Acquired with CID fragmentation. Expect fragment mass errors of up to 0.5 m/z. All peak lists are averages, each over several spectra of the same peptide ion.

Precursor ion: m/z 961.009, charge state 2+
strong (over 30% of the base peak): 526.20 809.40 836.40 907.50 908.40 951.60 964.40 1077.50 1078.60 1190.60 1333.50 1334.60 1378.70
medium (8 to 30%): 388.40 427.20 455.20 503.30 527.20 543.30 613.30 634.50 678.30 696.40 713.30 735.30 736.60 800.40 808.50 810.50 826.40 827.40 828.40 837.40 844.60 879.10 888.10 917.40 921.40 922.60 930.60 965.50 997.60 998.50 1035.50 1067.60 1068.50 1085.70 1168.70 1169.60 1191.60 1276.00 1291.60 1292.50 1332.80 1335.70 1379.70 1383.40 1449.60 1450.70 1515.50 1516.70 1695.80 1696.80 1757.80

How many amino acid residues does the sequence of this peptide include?
Its length is 18 residues.

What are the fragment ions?
503.30 (y4), 735.30 (y6), 836.40 (y7), 907.50 (y8), 964.40 (y9), 1077.50 (y10), 1190.60 (y11), 1291.60 (y12), 1378.70 (y13), 1449.60 (y14), 1695.80 (y16), 543.30 (b5), 1085.70 (b11), 455.20 (b4-NH3), 526.20 (b5-NH3), 613.30 (b6-NH3), 713.30 (b7-H2O), 826.40 (b8-H2O), 1067.60 (b11-H2O), 1169.60 (b12-NH3), 1516.70 (b15-NH3), 1757.80 (b17-NH3), 951.60 (p-H2O^2+), 527.20 (b5-NH3 isotope), 837.40 (y7 isotope), 965.50 (y9 isotope), 1078.60 (y10 isotope), 1191.60 (y11 isotope), 1292.50 (y12 isotope), 1379.70 (y13 isotope), 1450.70 (y14 isotope), 1696.80 (y16 isotope)

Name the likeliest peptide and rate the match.
* QPFVASTLLGATTMDQLK	99%